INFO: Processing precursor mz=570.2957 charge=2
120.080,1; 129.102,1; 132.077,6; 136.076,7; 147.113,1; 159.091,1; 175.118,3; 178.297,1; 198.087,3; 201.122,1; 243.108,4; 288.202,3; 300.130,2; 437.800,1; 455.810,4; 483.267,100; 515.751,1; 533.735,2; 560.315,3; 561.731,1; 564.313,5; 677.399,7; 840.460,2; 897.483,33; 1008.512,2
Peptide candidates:
1. (+57.02)-GQGYLFELR	75%
Neutral mass: 1138.577 Da
Marked peaks: 120.080 = Imm-F; 136.076 = Imm-Y; 175.118 = y1; 243.108 = b2; 288.202 = y2; 300.130 = b3; 564.313 = y4; 677.399 = y5; 840.460 = y6; 897.483 = y7; 1008.512 = y8-NH3

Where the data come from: The proteins had been digested by trypsin. Which instrument? Orbitrap Fusion Lumos. Fragment peaks have been charge-reduced to 1+ wherever their charge could be determined.